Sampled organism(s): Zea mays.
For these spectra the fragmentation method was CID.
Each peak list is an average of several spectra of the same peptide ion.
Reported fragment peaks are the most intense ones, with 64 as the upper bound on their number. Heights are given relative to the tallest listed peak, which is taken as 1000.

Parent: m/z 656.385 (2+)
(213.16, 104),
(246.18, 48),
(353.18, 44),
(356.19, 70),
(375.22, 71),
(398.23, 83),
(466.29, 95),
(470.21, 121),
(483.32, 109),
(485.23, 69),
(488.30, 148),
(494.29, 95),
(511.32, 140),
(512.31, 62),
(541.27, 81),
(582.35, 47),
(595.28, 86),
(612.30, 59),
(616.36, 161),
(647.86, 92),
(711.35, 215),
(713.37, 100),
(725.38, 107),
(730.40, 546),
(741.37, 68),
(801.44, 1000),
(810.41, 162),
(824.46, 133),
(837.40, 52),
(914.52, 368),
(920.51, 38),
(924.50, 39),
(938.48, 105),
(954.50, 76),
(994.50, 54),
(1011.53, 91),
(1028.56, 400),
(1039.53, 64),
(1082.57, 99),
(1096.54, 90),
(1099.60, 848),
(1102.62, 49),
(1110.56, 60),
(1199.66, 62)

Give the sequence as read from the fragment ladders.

Converting the precursor at m/z 656.385 (2+) to neutral mass gives 1310.755 Da.

y ladder as read from the C-terminus, with water plus a proton (19.018) as the base:
y2 246.18: +227.16 = a gap that may be K + V (this step gives no order)
y3 375.22: +129.04 = E
y4 488.30: +113.08 = L/I
y5 616.36: +128.06 = Q
y6 730.40: +114.04 = N
y7 801.44: +71.04 = A
y8 914.52: +113.08 = L/I
y9 1028.56: +114.04 = N
y10 1099.60: +71.04 = A
Going from the last y ion to the whole peptide (MH+): 212.16 = a gap that may be L/I + V (this step gives no order)

Reading the b ions from the N-terminus, with a proton (1.007) as the start:
b2 213.16: +212.15 = a gap that may be L/I + V (this step gives no order)
b4 398.23: +185.07 = a gap that may be A + N, or G + Q (this step gives no order)
b5 511.32: +113.09 = L/I
b6 582.35: +71.03 = A
b8 824.46: +242.11 = a gap that may be E + L/I, or N + Q (this step gives no order)

Result: (212.15 Da)ANLANQLE(227.16 Da), incomplete where a mass is shown. L = Leu or Ile.

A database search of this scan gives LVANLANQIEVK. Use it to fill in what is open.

Gap 212.15 -> LV (212.152)
Gap 227.16 -> VK (227.163)
The whole peptide comes to 1310.756 Da, against 1310.755 measured.

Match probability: 0.99
What each peak is: y_7 (801.44) | y_10 (1099.60) | y_6 (730.40) | y_9 (1028.56) | y_8 (914.52) | y_5 (616.36) | y_4 (488.30) | b_5 (511.32) | b_8 (824.46) | a_5 (483.32) | b_2 (213.16) | y_6-NH3 (713.37) | y_10-NH3 (1082.57) | b_5-NH3 (494.29) | parent-NH3++ (647.86) | y_9-NH3 (1011.53) | b_4 (398.23) | y_3 (375.22) | int. NQI (356.19) | int. NQIE (485.23) | y_2 (246.18) | b_6 (582.35) | b_9-NH3 (920.51)